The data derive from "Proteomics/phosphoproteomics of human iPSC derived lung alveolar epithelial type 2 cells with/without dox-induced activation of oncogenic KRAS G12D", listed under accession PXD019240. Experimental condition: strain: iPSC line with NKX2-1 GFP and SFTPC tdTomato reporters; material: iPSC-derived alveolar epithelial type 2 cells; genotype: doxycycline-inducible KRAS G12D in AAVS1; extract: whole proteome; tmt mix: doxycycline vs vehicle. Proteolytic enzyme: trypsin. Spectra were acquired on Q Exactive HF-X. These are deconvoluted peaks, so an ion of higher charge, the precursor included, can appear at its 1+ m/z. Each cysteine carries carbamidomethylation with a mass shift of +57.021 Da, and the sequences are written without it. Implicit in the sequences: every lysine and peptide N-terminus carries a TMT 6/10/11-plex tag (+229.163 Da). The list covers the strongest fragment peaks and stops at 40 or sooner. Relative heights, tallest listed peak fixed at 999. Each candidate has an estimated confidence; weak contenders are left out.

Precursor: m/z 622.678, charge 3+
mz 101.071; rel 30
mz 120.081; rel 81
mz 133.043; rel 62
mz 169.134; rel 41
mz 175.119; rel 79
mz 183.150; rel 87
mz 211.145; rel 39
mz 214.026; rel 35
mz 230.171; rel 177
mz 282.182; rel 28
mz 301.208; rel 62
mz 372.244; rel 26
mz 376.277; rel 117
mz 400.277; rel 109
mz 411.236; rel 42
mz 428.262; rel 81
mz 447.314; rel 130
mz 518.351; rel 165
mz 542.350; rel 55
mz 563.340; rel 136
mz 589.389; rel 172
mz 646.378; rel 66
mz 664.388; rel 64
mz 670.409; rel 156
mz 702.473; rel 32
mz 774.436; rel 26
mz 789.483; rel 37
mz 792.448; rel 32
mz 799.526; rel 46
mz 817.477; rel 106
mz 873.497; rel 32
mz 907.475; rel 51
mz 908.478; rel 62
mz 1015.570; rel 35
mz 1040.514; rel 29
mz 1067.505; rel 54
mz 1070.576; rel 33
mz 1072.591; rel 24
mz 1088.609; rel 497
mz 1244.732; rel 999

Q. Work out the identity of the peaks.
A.
y1: 376.277
y2: 447.314
y3: 518.351
y4: 589.389
y5: 702.473
y6: 799.526
b1: 301.208
b2: 400.277
b3: 563.340
b4: 664.388
b5: 792.448
b6: 907.475
b7: 1067.505
b4-H2O: 646.378
b5-H2O: 774.436
int PLA: 282.182
Imm-Q: 101.071
Imm-C(cam): 133.043
intact tag: 230.171

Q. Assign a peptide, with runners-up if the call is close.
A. AVYTQDCPLAAAK (99%)

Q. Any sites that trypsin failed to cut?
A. No missed cleavages.

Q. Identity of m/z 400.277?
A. Ion: b2. m/z: 400.277. Corresponds to the first 2 residues (AV), charge 1+.

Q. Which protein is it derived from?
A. Alanine--tRNA ligase, cytoplasmic (AARS1, P49588), residues 665 to 677.